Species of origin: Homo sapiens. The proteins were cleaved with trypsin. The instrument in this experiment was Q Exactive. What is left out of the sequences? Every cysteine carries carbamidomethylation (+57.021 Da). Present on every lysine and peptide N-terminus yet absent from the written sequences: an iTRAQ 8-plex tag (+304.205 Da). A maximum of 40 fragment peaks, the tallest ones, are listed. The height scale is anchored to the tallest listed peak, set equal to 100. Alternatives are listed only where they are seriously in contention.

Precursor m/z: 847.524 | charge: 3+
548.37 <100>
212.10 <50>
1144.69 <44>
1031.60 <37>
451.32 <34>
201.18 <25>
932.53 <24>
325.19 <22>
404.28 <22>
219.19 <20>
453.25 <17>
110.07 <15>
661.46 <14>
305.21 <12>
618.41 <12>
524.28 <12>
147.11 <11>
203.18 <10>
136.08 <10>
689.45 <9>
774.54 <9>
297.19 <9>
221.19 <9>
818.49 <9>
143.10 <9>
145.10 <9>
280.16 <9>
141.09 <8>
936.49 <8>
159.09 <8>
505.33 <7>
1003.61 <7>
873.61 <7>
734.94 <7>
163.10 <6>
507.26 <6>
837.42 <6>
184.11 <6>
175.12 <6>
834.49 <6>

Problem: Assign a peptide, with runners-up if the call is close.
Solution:
  VTIAQ(deam)GGVLPNIQAVLLPK (confidence 99%)

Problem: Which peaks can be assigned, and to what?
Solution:
184.11  internal PN-CO
212.10  internal PN
305.21  whole tag
325.19  internal LPN
404.28  b1
451.32  y1
453.25  internal PNIQ
505.33  b2
524.28  internal PNIQA
548.37  y2
618.41  b3
661.46  y3
689.45  b4
774.54  y4
818.49  b5
873.61  y5
932.53  b7
1031.60  b8
1144.69  b9

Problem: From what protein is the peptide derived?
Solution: Histone H2A type 1-A (H2AC1, Q96QV6), residues 101 to 119; it is shared, with other genes numbering 12.